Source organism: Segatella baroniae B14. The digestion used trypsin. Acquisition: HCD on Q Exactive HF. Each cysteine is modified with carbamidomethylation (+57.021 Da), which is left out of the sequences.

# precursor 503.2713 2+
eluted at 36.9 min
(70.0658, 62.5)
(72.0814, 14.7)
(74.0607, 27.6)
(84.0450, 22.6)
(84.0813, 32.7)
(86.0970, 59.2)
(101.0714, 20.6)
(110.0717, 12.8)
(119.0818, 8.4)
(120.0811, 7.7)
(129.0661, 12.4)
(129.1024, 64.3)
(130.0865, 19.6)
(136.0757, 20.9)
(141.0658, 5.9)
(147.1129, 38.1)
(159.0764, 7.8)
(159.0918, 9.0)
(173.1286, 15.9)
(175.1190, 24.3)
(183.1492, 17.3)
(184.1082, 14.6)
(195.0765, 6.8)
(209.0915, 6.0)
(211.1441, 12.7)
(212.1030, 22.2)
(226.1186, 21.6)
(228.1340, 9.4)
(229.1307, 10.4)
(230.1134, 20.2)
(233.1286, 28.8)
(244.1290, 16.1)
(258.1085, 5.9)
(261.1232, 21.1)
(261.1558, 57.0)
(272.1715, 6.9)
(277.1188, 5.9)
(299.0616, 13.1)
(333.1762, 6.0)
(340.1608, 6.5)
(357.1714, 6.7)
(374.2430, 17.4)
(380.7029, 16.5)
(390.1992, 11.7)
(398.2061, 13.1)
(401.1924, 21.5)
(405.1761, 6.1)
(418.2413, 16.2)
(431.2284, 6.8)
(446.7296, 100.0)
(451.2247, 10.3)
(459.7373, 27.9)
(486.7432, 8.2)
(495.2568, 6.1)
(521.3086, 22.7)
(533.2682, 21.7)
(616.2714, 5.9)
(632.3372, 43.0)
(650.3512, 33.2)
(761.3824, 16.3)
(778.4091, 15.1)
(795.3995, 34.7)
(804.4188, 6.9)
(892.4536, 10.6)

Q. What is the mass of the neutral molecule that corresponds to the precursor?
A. A neutral mass of 1004.528 Da follows from (m/z − 1.00728) × 2.

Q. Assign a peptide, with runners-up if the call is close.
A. LPYVDKDR (0.99)

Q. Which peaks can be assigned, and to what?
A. immonium P at 70.0658; immonium V at 72.0814; immonium K-NH3 at 84.0813; immonium L/I at 86.0970; immonium Y at 136.0757; y_1 at 175.1190; a_2 at 183.1492; b_2 at 211.1441; y_6++ at 398.2061; y_3 at 418.2413; y_7++ at 446.7296; y_4 at 533.2682; y_5 at 632.3372; y_6 at 795.3995; y_7 at 892.4536
Probably mixed in: AGTQEFINK, charge 2, m/z 504.26; its peaks: b_2 at 129.0661; y_1 at 147.1129; b_3 at 230.1134; y_2 at 261.1558; y_3 at 374.2430; y_4 at 521.3086; y_5 at 650.3512; y_6 at 778.4091